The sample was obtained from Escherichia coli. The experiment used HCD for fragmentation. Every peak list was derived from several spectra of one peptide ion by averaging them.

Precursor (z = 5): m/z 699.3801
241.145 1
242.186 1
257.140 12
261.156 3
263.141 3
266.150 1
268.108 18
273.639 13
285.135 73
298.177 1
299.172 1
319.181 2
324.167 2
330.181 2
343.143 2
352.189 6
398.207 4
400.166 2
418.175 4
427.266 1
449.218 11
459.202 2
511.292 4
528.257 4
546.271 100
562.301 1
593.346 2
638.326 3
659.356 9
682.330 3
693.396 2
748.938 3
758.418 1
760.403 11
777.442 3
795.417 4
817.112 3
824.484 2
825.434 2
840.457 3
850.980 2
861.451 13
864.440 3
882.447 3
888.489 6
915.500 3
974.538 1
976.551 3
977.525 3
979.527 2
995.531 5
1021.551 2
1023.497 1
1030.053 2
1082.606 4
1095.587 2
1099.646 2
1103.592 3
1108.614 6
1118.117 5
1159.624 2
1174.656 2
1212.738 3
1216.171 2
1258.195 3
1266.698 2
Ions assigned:
261.156: y3+
449.218: y5+
546.271: y6+
273.639: y6++
659.356: y7+
330.181: y7++
760.403: y8+
861.451: y9+
974.538: y10+
1159.624: y12+
285.135: b2+
682.330: b6+
795.417: b7+
398.207: b7++
882.447: b8+
995.531: b9+
1108.614: b10+
748.938: b13++
777.442: b14++
850.980: b15++
915.500: b16++
979.527: b17++
1030.053: b18++
1103.592: b19++
840.457: b22+++
864.440: b8-H2O+
977.525: b9-H2O+
1021.551: b18-NH3++
257.140: a2+
242.186: int. LK
299.172: int. NAL
343.143: int. PMGG
400.166: int. PMGGG
427.266: int. KNAL
511.292: int. PSVNL
Suggested sequence: FHPSVNLSILKFLGFEQTFKNALTTLPMGGGK
ID confidence: 99%
Chemical formula: C163H254N40O43S
Theoretical neutral mass: 3491.8639 Da
Protein match: NADP-specific glutamate dehydrogenase (gdhA, P00370)